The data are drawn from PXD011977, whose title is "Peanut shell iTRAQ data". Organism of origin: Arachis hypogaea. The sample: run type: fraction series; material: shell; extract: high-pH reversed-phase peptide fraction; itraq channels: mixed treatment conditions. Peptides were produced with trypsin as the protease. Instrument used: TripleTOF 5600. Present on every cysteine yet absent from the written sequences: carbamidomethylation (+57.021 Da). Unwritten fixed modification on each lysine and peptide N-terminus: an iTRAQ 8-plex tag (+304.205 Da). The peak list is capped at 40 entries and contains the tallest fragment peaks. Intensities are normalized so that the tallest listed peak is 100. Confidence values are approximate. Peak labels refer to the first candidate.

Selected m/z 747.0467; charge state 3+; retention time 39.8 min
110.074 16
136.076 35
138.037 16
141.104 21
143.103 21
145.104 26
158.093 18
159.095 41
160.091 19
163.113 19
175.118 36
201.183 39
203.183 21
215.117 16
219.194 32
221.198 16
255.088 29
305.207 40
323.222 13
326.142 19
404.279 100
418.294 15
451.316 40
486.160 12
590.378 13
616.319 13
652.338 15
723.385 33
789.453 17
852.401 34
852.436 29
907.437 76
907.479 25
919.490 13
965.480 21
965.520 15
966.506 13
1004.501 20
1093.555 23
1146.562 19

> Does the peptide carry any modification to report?
No modifications to list.

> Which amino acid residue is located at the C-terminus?
The residue is arginine (R).

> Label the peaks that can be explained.
175.118 (y1 +R) | 652.338 (y5) | 723.385 (y6 +A) | 852.436 (y7 +E) | 965.520 (y8 +L) | 1093.555 (y9 +Q) | 404.279 (b1 +V) | 907.437 (b5) | 1004.501 (b6 +P) | 1146.562 (b8 +AA) | 158.093 (y1-NH3)

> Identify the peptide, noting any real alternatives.
VWSDDPAAQLEATTQFR
Confidence in the match: confident